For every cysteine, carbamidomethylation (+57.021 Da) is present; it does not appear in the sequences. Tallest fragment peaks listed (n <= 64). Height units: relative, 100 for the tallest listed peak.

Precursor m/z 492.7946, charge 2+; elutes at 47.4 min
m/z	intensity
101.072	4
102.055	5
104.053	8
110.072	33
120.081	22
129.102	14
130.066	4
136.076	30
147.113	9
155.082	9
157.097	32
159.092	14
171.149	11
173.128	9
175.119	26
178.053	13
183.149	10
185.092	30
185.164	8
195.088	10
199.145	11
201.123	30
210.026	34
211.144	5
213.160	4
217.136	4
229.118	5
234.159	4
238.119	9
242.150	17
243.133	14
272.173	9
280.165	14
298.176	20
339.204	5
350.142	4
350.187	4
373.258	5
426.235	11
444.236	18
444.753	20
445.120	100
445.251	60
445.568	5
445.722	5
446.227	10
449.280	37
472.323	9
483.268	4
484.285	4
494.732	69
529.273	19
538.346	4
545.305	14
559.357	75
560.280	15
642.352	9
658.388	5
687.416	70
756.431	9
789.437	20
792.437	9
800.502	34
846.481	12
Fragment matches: 175.119 = y1 +R, 373.258 = y3 +VV, 472.323 = y4 +V, 559.357 = y5 +S, 687.416 = y6 +Q, 800.502 = y7 +L, 449.280 = y8^2 +P, 185.092 = b2 +SP, 298.176 = b3 +L, 426.235 = b4 +Q, 280.165 = b3-H2O, 157.097 = a2, 484.285 = parent-NH3^2, 339.204 = int(PLQ), 101.072 = immonium Q
Sequence: SPLQSVVVR
Estimated confidence: 0.99
Next best: none
Mods: none
Bond coverage: 7 of 8
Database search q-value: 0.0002
Order not fixed by the main ion series: none

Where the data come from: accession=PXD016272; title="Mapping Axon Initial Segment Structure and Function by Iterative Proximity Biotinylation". Organism of origin: Rattus norvegicus. Sample details: strain: Sprague-Dawley; material: primary hippocampal neurons; extract: streptavidin pull-down of biotinylated proteins. Proteins were cut into peptides with trypsin. These are HCD spectra.